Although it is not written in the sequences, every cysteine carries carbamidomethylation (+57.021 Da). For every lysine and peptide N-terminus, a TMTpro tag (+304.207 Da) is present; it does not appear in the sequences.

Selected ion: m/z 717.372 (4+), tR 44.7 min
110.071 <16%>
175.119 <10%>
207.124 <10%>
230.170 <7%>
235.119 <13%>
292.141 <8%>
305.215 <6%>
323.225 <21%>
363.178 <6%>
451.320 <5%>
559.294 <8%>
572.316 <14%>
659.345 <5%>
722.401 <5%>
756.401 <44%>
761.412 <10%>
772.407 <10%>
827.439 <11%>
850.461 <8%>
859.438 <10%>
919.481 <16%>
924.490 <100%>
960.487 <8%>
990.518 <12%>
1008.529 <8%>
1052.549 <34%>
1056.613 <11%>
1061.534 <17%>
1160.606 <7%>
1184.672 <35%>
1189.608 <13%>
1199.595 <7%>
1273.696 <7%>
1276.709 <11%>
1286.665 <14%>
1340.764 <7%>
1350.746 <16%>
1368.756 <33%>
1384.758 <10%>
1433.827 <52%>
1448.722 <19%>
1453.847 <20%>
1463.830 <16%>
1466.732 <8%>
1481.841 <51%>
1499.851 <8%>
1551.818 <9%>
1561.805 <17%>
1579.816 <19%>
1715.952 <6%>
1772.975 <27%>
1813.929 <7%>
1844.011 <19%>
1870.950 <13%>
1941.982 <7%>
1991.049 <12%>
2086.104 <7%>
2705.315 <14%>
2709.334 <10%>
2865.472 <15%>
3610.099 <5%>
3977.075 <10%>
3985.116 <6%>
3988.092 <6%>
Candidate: STAGTGASAVAAGGGGSAAVTTSGGVGAGAGAR
Match confidence: fairly high, 90%
Other candidates: -
Mods: only the fixed ones; Molecular formula: C109[13C]7H197N37[15N]2O45; Monoisotopic mass: 2865.4501 Da; Intensity explained: 14%; Cleavages seen: 10 of 32; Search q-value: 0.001; Source protein: Arf-GAP with GTPase, ANK repeat and PH domain-containing protein 2 (Agap2, Q8CGU4); Residues: 226-258
What each peak is: 175.12 = y1+, 559.29 = y7+, 772.41 = y10+, 859.44 = y11+, 960.49 = y12+, 1061.53 = y13+, 1160.61 = y14+, 722.40 = b5+, 850.46 = b7+, 1008.53 = b9+, 761.41 = b6-H2O+, 919.48 = b8-H2O+, 990.52 = b9-H2O+, 305.22 = cleaved tag

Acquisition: The sample analysed here came from Rattus norvegicus. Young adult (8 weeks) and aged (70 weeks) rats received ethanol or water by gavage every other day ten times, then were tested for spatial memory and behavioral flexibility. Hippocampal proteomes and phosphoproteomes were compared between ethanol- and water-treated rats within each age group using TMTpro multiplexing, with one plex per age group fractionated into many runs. Sample details: material: hippocampus; time: aged (70 weeks old at start); tmt mix: ethanol gavage and water gavage rats; fraction: 20. The sample was digested using trypsin. Acquisition was done on Q Exactive HF.